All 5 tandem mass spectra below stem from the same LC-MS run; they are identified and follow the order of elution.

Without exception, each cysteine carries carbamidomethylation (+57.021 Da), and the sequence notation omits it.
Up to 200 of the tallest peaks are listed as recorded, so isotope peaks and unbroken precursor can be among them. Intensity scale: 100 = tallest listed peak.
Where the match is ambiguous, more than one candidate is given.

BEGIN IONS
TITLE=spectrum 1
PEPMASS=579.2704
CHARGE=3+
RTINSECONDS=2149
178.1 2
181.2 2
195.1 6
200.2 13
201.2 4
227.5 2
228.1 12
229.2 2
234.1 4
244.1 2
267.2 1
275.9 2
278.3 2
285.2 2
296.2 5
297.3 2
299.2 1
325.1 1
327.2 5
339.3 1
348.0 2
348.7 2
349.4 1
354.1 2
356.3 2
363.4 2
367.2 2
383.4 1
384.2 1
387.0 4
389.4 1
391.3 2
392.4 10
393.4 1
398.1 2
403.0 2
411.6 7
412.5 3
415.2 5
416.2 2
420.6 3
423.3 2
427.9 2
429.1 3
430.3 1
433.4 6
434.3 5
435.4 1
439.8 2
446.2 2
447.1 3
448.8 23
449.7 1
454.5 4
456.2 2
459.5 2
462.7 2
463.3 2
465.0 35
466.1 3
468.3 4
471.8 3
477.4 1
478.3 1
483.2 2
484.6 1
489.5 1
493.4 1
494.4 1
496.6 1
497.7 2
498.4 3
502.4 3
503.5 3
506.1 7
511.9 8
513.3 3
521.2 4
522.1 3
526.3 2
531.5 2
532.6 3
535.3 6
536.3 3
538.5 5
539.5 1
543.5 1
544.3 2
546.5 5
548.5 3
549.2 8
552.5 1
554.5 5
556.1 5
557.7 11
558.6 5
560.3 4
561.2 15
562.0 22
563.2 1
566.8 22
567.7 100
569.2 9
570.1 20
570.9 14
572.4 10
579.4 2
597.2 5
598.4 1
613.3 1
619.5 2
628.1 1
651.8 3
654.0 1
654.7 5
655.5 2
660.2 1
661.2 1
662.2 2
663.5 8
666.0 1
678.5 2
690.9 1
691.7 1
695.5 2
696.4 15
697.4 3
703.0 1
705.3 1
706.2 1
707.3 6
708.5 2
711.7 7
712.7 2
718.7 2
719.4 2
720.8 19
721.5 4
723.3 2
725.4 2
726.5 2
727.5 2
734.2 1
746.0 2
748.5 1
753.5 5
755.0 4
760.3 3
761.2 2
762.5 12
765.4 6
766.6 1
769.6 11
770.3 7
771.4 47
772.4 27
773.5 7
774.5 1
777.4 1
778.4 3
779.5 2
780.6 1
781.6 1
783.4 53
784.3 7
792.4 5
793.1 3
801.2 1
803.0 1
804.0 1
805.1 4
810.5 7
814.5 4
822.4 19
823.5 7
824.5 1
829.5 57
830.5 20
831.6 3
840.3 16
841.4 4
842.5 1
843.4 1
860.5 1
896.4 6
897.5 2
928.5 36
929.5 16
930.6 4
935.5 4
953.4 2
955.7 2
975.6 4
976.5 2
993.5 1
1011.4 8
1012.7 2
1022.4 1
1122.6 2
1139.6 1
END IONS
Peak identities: y5 = 549.2 | y6 = 696.4 | y7 = 783.4 | y7++ = 392.4 | y8 = 896.4 | y8++ = 448.8 | y9 = 1011.4 | y10++ = 570.1 | y12++ = 663.5 | y14++ = 771.4 | b2 = 195.1 | b3 = 296.2 | b6 = 597.2 | b7 = 725.4 | b8 = 840.3 | b9 = 953.4 | y14-H2O++ = 762.5 | b8-H2O = 822.4 | b10-H2O++ = 511.9 | a6 = 569.2 | y13++ or b13++ = 720.8 | y6 13C = 697.4 | y7 13C = 784.3 | b8-H2O 13C = 823.5 | b8 13C = 841.4 | y8 13C = 897.5
Top candidate: GHTDSVQDISFDHSGK(+6.02)
Reliability: high, 99%
Calculated monoisotopic mass: 1734.7905 Da; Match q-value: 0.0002; Protein: Platelet-activating factor acetylhydrolase IB subunit beta (Pafah1b1, P63005); Position in protein: 148-163

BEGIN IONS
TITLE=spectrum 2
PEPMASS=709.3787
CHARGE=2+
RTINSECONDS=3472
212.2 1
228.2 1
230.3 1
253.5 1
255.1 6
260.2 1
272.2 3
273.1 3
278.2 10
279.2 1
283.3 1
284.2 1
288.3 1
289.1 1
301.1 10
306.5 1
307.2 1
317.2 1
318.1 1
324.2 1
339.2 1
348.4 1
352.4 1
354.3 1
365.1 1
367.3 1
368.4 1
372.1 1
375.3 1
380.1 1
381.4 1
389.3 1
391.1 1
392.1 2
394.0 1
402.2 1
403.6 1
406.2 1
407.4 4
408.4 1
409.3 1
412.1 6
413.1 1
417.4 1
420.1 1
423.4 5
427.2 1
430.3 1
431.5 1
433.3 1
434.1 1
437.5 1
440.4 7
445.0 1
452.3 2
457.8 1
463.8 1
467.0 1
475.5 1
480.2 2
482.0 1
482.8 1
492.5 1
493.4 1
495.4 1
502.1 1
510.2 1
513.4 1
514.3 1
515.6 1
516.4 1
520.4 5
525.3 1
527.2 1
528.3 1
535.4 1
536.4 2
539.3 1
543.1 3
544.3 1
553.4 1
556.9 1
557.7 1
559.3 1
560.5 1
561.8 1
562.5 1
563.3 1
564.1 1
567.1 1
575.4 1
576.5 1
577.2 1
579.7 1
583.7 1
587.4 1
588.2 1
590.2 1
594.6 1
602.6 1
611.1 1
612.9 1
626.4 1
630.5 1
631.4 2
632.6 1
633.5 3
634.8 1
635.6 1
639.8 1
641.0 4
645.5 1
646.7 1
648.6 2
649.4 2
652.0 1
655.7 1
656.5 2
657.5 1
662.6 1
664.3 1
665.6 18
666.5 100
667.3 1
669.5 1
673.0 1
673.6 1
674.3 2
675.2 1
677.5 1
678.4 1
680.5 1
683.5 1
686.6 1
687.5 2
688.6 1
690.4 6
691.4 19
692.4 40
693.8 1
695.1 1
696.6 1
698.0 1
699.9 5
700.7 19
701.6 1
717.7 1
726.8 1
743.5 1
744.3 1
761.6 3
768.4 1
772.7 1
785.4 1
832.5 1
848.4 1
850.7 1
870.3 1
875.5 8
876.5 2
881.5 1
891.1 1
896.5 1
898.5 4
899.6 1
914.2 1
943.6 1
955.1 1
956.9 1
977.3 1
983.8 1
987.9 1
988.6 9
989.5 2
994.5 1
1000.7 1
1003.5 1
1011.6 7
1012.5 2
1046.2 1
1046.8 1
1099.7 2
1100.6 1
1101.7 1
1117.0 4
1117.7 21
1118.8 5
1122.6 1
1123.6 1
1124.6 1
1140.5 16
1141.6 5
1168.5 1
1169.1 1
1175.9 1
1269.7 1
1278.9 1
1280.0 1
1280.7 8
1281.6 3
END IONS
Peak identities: y2 = 278.2 | y3 = 407.4 | y4 = 520.4 | y5 = 633.5 | y6 = 761.6 | y7 = 875.5 | y8 = 988.6 | y9 = 1117.7 | y10 = 1280.7 | y10++ = 641.0 | b2 = 301.1 | b7 = 898.5 | b8 = 1011.6 | b9 = 1140.5 | b3-H2O = 412.1 | prec-H2O++ = 700.7 | y3 13C = 408.4 | b3-H2O 13C = 413.1 | y7 13C = 876.5 | b7 13C = 899.6 | y8 13C = 989.5 | b8 13C = 1012.5 | y9 13C = 1118.8 | b9 13C = 1141.6 | y10 13C = 1281.6
Top candidate: HYELNQLLEPR(+6.02)
Reliability: high, 99%
Calculated monoisotopic mass: 1416.7457 Da; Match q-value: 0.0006; Protein: Nuclear pore complex protein Nup98-Nup96 (Nup98, Q6PFD9); Position in protein: 1502-1512

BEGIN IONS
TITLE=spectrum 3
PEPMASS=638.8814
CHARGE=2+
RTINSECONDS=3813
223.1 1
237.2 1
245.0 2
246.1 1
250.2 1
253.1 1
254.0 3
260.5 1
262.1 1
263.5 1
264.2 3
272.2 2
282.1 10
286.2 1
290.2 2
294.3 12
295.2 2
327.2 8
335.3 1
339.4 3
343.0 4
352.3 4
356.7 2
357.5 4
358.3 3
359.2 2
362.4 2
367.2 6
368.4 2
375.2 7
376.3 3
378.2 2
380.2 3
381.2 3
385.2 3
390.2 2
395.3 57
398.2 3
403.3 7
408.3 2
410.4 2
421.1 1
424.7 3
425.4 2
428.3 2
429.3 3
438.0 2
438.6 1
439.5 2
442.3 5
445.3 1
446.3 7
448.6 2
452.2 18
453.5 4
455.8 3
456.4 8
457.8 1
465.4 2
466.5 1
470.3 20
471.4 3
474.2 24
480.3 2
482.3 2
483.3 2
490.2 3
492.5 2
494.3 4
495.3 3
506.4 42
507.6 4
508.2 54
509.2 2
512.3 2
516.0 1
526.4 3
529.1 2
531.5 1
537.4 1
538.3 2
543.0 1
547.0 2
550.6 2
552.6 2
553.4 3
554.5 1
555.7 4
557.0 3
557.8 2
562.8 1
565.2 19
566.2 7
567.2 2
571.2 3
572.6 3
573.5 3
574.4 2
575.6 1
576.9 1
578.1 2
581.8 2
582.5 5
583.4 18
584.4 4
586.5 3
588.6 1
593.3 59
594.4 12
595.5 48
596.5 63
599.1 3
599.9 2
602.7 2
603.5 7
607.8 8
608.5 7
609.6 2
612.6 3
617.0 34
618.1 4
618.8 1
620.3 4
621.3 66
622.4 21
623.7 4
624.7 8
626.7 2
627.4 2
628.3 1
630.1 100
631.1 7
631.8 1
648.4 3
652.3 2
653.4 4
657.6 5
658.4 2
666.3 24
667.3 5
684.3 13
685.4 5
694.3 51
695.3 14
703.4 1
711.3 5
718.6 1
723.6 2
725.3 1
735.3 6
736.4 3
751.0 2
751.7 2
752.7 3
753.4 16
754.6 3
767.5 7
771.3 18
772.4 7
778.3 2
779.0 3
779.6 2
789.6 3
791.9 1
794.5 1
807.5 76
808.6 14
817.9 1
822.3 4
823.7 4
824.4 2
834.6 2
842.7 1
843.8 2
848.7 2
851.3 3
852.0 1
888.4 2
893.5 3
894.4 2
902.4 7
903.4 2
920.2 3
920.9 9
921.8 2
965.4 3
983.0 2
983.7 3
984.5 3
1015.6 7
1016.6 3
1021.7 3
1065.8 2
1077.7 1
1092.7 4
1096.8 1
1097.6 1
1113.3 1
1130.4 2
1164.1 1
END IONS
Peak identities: y2 = 294.3 | y4 = 506.4 | y5 = 593.3 | y6 = 694.3 | y7 = 807.5 | y9 = 1021.7 | y10 = 1092.7 | b5 = 470.3 | b6 = 583.4 | b7 = 684.3 | b8 = 771.3 | b10 = 983.7 | b5-H2O = 452.2 | b6-H2O = 565.2 | b7-H2O = 666.3 | b8-H2O = 753.4 | a5 = 442.3 | prec-H2O++ = 630.1 | b5 13C = 471.4 | b6-H2O 13C = 566.2 | b6 13C = 584.4 | y5 13C = 594.4 | b7-H2O 13C = 667.3 | b7 13C = 685.4 | y6 13C = 695.3 | b8-H2O 13C = 754.6 | b8 13C = 772.4 | y7 13C = 808.6
Top candidate: IAATILTSPDLR(+6.02)
Reliability: high, 99%
Calculated monoisotopic mass: 1275.7494 Da; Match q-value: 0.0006; Protein: Aspartate aminotransferase, mitochondrial (Got2, P05202); Position in protein: 326-337

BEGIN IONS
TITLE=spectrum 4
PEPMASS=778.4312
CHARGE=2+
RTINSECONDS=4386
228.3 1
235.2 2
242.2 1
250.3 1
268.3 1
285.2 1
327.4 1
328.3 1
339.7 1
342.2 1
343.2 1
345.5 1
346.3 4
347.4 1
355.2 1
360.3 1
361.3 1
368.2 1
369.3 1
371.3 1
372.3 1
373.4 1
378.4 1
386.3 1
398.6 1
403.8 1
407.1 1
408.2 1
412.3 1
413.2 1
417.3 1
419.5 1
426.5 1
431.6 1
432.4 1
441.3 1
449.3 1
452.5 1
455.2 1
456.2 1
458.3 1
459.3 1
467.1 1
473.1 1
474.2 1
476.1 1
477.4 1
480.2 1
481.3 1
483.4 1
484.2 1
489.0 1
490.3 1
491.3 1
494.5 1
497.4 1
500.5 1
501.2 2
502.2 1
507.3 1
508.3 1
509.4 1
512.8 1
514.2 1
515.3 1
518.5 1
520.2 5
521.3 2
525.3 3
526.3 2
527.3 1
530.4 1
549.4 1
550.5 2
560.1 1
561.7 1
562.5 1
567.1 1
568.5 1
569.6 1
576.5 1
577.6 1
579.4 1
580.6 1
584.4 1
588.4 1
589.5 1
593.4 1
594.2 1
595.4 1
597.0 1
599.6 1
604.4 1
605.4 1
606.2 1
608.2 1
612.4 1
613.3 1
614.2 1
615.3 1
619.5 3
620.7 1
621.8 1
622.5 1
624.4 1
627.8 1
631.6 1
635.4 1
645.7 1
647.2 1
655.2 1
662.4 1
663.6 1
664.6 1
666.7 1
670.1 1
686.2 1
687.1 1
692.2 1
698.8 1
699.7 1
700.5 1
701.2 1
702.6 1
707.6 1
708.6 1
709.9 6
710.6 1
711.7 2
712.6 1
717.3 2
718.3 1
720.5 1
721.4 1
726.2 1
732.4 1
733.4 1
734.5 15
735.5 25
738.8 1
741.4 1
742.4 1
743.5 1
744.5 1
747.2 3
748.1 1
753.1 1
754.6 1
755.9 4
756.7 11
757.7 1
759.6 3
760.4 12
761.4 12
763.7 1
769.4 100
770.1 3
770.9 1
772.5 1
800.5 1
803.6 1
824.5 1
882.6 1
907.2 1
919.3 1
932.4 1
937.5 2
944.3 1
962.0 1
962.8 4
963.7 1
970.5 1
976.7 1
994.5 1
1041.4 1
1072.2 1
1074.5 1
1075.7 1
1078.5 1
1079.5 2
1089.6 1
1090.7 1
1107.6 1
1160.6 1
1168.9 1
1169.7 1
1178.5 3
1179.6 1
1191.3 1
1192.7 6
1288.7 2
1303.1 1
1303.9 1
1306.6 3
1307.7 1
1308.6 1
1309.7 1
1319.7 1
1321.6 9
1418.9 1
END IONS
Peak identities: y6 = 619.5 | y11 = 1192.7 | y12 = 1321.6 | y13++ = 709.9 | b2 = 235.2 | b11 = 1178.5 | b12 = 1306.6 | prec-H2O++ = 769.4 | b11 13C = 1179.6 | b12 13C = 1307.7
Top candidate: HPELFEALGIAQPK(+6.02)
Reliability: high, 99%
Calculated monoisotopic mass: 1554.8502 Da; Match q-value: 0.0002; Protein: 26S proteasome regulatory subunit 8 (Psmc5, P62196); Position in protein: 171-184

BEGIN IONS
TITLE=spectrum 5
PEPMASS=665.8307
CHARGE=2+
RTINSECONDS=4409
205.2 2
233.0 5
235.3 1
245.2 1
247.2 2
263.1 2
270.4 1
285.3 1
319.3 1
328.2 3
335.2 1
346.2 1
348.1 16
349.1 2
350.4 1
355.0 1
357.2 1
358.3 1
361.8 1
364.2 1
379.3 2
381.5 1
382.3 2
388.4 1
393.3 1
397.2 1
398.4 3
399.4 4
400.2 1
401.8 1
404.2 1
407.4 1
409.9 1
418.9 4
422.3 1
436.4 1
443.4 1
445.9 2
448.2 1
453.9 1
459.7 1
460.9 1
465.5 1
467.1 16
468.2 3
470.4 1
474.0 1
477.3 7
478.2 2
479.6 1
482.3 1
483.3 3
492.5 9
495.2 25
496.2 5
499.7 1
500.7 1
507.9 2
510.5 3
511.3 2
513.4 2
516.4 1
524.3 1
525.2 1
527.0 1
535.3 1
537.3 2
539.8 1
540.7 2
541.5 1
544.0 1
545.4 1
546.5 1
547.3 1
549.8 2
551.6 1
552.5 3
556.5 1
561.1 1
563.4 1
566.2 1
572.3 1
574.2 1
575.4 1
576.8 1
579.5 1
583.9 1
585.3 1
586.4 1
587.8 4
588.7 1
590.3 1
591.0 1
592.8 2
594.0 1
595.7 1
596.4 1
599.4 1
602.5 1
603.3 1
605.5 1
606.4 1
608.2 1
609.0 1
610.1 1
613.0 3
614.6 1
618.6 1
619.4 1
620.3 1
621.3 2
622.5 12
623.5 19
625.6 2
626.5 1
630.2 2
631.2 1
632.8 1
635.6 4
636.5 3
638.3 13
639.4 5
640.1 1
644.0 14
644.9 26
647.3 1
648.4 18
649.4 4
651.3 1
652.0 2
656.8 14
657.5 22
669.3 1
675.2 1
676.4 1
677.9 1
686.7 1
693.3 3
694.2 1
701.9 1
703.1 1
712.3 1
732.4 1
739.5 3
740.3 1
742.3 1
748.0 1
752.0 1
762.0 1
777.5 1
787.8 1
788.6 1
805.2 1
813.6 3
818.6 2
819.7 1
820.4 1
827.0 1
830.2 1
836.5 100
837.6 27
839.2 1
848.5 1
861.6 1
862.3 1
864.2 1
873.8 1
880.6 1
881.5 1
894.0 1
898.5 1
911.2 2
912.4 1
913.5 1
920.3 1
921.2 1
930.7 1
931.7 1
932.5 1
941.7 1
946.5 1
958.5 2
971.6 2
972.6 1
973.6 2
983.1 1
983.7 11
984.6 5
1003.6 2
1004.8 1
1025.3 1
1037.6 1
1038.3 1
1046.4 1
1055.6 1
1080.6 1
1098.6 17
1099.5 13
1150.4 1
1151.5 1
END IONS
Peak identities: y2 = 328.2 | y3 = 399.4 | y6 = 638.3 | y7 = 739.5 | y8 = 836.5 | y8++ = 418.9 | y9 = 983.7 | y9++ = 492.5 | y10 = 1098.6 | b2 = 233.0 | b3 = 348.1 | b4 = 495.2 | b6 = 693.3 | y6-NH3 = 621.3 | y9-H2O++ = 483.3 | y10-H2O++ = 540.7 | b4-H2O = 477.3 | prec-H2O++ = 656.8 | y3 13C = 400.2 | b4-H2O 13C = 478.2 | b4 13C = 496.2 | y6 13C = 639.4 | b6 13C = 694.2 | y7 13C = 740.3 | y8 13C = 837.6 | y9 13C = 984.6 | y10 13C = 1099.5
Top candidate: TMDFPTPAAAFR(+6.02)
Reliability: high, 99%
Calculated monoisotopic mass: 1329.6483 Da; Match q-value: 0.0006; Protein: NFU1 iron-sulfur cluster scaffold homolog, mitochondrial (Nfu1, Q9QZ23); Position in protein: 83-94

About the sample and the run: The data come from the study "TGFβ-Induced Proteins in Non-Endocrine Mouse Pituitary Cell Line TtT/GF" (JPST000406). Sampled organism(s): Mus musculus. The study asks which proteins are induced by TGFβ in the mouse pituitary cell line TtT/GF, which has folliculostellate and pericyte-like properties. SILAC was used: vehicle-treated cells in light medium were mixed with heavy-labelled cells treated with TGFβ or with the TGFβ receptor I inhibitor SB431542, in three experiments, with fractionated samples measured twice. For digestion, trypsin was used. The mass spectrometer used for acquisition was LTQ Orbitrap. Fragment m/z values are accurate only to about 0.5.